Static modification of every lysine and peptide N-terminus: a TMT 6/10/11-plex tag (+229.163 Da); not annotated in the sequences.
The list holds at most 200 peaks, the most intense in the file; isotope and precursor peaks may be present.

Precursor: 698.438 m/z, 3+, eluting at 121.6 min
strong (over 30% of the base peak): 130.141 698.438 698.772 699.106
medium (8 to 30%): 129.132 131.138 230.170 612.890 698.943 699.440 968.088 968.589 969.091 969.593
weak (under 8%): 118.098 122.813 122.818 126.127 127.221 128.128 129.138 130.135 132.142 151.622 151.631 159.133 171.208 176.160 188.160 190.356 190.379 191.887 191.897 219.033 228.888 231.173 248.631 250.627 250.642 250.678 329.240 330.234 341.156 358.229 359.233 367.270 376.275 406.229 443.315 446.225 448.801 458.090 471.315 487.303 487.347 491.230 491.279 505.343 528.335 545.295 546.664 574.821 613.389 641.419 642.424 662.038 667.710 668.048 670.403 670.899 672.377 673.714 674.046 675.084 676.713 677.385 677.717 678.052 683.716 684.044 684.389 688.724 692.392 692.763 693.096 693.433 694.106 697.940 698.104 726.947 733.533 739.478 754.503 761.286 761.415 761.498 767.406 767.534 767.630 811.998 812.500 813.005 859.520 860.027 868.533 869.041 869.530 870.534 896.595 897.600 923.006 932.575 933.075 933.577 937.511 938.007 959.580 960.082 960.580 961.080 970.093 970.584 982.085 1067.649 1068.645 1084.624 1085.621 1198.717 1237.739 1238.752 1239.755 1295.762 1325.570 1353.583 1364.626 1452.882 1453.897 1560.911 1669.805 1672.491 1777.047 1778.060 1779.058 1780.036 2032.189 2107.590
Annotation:
- 376.275: y1 +K
- 733.533: y2 +K
- 367.270: y2(2+)
- 896.595: y3 +Y
- 448.801: y3(2+)
- 505.343: y4(2+) +I
- 612.890: y6(2+) +TN
- 670.403: y7(2+) +D
- 1452.882: y8 +L
- 726.947: y8(2+)
- 811.998: y10(2+) +GI
- 868.533: y11(2+) +L
- 358.229: b1 +Q
- 471.315: b2 +L
- 528.335: b3 +G
- 641.419: b4 +I
- 754.503: b5 +L
- 869.530: b6 +D
- 1084.624: b8 +TN
- 859.520: b11(2+) +IYK
- 330.234: a1
- 443.315: a2
- 692.763: parent-17(3+)
- 698.438: parent(3+)
- 230.170: whole tag
- 126.127: reporter
- 128.128: reporter
- 129.132: reporter
- 129.138: reporter
- 130.135: reporter
- 130.141: reporter
- 131.138: reporter
- 132.142: reporter iso1
- 231.173: whole tag iso1
- 359.233: b1 iso1
- 613.389: y6(2+) iso1
- 642.424: b4 iso1
- 670.899: y7(2+) iso1
- 693.096: parent-17(3+) iso1
- 693.433: parent-17(3+) iso2
- 698.772: parent(3+) iso1
- 699.106: parent(3+) iso2
- 699.440: parent(3+) iso3
- 812.500: y10(2+) iso1
- 813.005: y10(2+) iso2
- 860.027: b11(2+) iso1
- 869.041: y11(2+) iso1
- 870.534: b6 iso1
- 897.600: y3 iso1
- 1085.621: b8 iso1
- 1453.897: y8 iso1
ID: QLGILDTNIYKK (near certain, 99%)
Mods: only the fixed ones | Theoretical neutral mass: 2092.2865 Da | Explained intensity: 69%

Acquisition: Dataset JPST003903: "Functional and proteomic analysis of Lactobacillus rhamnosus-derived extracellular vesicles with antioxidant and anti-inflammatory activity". Species sampled: Lacticaseibacillus rhamnosus. Sample details: strain: BS-Pro-8 (KCTC 15876BP); material: bacterial vesicles (extracellular vesicles and cell-derived vesicles, pooled); method: TMT 6-plex, nano-LC C18, Orbitrap Exploris 480; tmt channels: extracellular vesicles and cell-derived vesicles. For digestion, trypsin was used. Precursors were fragmented using HCD.